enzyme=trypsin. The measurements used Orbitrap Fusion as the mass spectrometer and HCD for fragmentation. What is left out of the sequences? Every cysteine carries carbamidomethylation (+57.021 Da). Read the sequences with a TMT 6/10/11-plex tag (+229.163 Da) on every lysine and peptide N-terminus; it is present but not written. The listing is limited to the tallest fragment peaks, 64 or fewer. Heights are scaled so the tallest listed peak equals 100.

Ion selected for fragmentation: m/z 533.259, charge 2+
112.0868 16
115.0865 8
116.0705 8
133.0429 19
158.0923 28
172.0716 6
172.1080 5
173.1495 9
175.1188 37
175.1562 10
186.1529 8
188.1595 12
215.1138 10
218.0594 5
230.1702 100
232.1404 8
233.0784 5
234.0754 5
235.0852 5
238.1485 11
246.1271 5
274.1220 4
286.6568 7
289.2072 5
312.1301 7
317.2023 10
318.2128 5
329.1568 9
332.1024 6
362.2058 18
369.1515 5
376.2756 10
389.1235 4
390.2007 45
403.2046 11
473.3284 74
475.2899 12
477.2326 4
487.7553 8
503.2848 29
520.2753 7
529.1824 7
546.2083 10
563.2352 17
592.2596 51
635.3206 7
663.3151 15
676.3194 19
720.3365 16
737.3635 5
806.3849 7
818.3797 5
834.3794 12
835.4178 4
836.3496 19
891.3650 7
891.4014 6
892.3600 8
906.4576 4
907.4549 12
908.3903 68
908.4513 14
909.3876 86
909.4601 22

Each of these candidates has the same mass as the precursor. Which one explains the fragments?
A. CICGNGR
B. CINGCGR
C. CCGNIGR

A fits best. Series b and y, matched ions: 11 for A, 8 for B and 6 for C.

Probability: 99%
Peak annotations: 175.1188 [y1], 232.1404 [y2], 403.2046 [y4], 563.2352 [y5], 676.3194 [y6], 390.2007 [b1], 503.2848 [b2], 663.3151 [b3], 720.3365 [b4], 834.3794 [b5], 891.4014 [b6], 158.0923 [y1-NH3], 215.1138 [y2-NH3], 329.1568 [y3-NH3], 546.2083 [y5-NH3], 362.2058 [a1], 475.2899 [a2], 635.3206 [a3], 806.3849 [a5], 332.1024 [internal CGN], 389.1235 [internal CGNG], 112.0868 [imm(R-NH3)], 133.0429 [imm(C(cam))], 230.1702 [whole tag]